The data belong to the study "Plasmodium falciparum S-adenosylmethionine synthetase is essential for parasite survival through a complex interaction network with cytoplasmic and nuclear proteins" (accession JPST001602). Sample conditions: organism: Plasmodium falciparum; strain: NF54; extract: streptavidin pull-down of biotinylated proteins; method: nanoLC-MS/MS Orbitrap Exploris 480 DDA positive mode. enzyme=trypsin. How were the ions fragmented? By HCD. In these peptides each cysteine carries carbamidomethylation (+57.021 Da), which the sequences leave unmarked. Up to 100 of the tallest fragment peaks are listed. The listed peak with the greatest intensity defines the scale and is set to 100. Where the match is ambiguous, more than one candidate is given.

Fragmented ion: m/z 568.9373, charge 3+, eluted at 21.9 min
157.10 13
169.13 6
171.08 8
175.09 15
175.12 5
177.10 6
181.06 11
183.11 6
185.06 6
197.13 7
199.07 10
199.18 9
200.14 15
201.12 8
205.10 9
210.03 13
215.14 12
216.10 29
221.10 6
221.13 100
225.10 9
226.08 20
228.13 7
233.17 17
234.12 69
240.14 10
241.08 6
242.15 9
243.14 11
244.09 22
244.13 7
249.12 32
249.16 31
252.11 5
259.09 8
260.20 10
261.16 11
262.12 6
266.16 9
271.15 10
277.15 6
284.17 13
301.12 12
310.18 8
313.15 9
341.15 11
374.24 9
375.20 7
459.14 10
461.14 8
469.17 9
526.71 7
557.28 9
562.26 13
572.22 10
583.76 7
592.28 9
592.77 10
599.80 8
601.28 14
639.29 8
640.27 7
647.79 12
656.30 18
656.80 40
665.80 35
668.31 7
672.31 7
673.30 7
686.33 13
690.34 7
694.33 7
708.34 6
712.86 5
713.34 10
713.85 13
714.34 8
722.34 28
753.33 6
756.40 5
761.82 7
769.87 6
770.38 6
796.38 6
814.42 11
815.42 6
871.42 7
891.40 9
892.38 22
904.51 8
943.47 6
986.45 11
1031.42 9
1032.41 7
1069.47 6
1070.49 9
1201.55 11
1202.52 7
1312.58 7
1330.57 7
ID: NFIEEEEKECLHK, probability 99%
Precursor mass error: +4.4 ppm
Backbone bonds with an ion: 8 of 12
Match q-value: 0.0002
Ion assignments: 234.12 (a2); 262.12 (b2); 266.16 (y2-H2O); 284.17 (y2); 375.20 (b3); 557.28 (y4); 592.28 (y9-H2O²⁺); 592.77 (y9-NH3²⁺); 601.28 (y9²⁺); 656.80 (y10-H2O²⁺); 665.80 (y10²⁺); 668.31 (y5-H2O); 686.33 (y5); 713.34 (y11-H2O²⁺); 713.85 (y11-H2O²⁺ iso1); 722.34 (y11²⁺); 814.42 (y6); 943.47 (y7); 1201.55 (y9); 1312.58 (y10-H2O); 1330.57 (y10)
Likely also present: TFLQNENITSHDDGTSHNLK (4+), giving 249.12 (b2); 260.20 (y2); 374.24 (y3); 756.40 (y7); 871.42 (y8); 986.45 (y9)